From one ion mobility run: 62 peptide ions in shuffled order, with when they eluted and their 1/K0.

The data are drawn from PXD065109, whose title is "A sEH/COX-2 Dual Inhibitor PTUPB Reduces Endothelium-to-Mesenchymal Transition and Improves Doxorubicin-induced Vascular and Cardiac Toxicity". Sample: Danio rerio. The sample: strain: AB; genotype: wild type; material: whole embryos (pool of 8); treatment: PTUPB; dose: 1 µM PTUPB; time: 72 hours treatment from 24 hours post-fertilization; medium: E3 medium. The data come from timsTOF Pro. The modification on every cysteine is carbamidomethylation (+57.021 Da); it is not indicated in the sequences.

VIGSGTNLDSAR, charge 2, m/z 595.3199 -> 1/K0 0.890, RT 25.5 min
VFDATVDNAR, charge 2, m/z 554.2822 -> 1/K0 0.852, RT 26.7 min
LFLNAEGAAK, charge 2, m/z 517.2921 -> 1/K0 0.819, RT 34.1 min
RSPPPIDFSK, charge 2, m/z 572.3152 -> 1/K0 0.846, RT 28.5 min
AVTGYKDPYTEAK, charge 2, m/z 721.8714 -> 1/K0 0.982, RT 24.8 min
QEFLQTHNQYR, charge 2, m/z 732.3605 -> 1/K0 0.957, RT 26.3 min
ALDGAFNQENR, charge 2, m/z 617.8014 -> 1/K0 0.879, RT 27.1 min
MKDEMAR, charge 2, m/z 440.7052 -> 1/K0 0.753, RT 16.5 min
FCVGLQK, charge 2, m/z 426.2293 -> 1/K0 0.751, RT 30.6 min
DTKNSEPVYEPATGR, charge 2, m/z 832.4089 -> 1/K0 1.002, RT 24.5 min
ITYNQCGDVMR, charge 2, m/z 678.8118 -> 1/K0 0.924, RT 27.6 min
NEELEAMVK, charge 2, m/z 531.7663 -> 1/K0 0.851, RT 31.6 min
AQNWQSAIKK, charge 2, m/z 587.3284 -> 1/K0 0.877, RT 25.4 min
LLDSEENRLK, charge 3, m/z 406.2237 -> 1/K0 0.729, RT 25.8 min
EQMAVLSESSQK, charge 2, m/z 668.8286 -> 1/K0 0.926, RT 58.5 min
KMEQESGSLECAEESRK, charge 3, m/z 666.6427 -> 1/K0 0.899, RT 21.9 min
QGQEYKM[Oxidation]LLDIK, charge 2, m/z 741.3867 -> 1/K0 0.995, RT 58.5 min
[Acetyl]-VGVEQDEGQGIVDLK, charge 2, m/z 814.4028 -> 1/K0 1.013, RT 44.7 min
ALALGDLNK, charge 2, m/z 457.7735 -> 1/K0 0.790, RT 34.4 min
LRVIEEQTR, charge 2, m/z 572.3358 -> 1/K0 0.865, RT 62.8 min
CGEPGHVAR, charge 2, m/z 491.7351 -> 1/K0 0.780, RT 15.9 min
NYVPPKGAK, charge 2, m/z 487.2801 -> 1/K0 0.788, RT 18.8 min
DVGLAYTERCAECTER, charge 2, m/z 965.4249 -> 1/K0 1.132, RT 37.5 min
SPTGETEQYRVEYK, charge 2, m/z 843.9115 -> 1/K0 1.039, RT 25.8 min
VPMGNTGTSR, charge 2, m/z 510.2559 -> 1/K0 0.800, RT 19.7 min
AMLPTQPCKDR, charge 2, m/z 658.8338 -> 1/K0 0.942, RT 24.9 min
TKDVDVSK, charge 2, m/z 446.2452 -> 1/K0 0.742, RT 12.1 min
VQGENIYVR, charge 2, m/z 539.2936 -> 1/K0 0.843, RT 26.7 min
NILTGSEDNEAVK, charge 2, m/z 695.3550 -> 1/K0 0.950, RT 29.6 min
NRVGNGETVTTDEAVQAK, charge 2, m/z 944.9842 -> 1/K0 1.095, RT 23.5 min
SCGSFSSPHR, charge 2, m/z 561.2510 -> 1/K0 0.829, RT 19.3 min
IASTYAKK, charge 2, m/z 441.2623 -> 1/K0 0.772, RT 16.2 min
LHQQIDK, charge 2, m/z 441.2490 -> 1/K0 0.761, RT 16.1 min
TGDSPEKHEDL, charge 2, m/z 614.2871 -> 1/K0 0.906, RT 19.9 min
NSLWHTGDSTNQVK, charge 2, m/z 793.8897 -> 1/K0 1.010, RT 27.2 min
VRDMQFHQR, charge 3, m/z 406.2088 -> 1/K0 0.707, RT 20.3 min
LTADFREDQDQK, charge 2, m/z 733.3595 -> 1/K0 0.974, RT 24.7 min
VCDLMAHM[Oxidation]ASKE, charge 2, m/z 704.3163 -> 1/K0 0.995, RT 24.1 min
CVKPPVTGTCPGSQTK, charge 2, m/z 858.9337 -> 1/K0 1.041, RT 23.5 min
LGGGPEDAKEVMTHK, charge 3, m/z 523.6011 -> 1/K0 0.768, RT 25.4 min
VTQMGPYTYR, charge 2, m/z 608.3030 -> 1/K0 0.874, RT 29.6 min
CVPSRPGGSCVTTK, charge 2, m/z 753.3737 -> 1/K0 0.972, RT 20.9 min
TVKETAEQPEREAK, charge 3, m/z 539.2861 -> 1/K0 0.816, RT 18.1 min
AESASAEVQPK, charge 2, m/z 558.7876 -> 1/K0 0.852, RT 19.5 min
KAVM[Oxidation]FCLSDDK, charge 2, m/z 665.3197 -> 1/K0 0.931, RT 30.0 min
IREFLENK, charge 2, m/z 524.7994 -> 1/K0 0.842, RT 26.8 min
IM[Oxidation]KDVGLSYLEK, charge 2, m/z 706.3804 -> 1/K0 0.981, RT 64.0 min
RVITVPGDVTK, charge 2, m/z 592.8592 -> 1/K0 0.896, RT 28.5 min
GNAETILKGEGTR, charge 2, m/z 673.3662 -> 1/K0 0.960, RT 25.6 min
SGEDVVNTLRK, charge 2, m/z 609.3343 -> 1/K0 0.878, RT 26.5 min
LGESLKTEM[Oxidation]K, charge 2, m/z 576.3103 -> 1/K0 0.893, RT 21.4 min
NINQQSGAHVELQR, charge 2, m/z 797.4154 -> 1/K0 1.036, RT 24.5 min
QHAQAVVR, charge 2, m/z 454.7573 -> 1/K0 0.777, RT 15.4 min
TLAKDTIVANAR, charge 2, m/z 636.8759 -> 1/K0 0.931, RT 25.7 min
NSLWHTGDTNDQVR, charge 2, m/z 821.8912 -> 1/K0 1.016, RT 28.3 min
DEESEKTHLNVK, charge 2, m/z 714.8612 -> 1/K0 0.932, RT 20.5 min
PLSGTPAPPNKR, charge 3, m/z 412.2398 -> 1/K0 0.714, RT 21.8 min
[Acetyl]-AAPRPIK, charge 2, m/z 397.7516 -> 1/K0 0.736, RT 22.8 min
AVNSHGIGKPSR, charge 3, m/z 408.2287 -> 1/K0 0.760, RT 18.2 min
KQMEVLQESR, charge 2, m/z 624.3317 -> 1/K0 0.864, RT 23.7 min
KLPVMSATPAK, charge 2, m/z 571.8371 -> 1/K0 0.860, RT 28.0 min
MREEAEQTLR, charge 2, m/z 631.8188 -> 1/K0 0.912, RT 21.0 min